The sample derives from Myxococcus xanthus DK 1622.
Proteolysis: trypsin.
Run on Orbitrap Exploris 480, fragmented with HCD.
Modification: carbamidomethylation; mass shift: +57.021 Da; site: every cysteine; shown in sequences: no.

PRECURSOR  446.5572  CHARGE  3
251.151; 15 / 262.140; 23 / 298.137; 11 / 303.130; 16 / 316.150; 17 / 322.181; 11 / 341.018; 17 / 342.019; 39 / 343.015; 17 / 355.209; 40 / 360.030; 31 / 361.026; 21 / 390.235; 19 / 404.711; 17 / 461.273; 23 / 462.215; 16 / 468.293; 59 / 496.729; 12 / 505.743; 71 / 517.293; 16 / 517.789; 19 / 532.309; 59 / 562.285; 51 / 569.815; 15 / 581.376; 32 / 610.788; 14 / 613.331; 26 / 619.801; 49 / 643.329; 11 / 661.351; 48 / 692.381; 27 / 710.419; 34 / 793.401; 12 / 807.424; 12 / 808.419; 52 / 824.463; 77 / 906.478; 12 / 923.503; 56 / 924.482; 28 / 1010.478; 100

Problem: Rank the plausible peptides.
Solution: VDLSDFEAAKDK [secure]

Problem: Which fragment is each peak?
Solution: 262.140 [y2]; 390.235 [y3]; 461.273 [y4]; 532.309 [y5]; 661.351 [y6]; 808.419 [y7]; 404.711 [y7 2+]; 1010.478 [y9]; 505.743 [y9 2+]; 562.285 [y10 2+]; 619.801 [y11 2+]; 610.788 [y11-H2O 2+]; 316.150 [int(DLS)]
Apparently also in the isolation window: LSSQVNEILHAK/3 at m/z 446.92, with 355.209 [y3]; 468.293 [y4]; 581.376 [y5]; 710.419 [y6]; 824.463 [y7]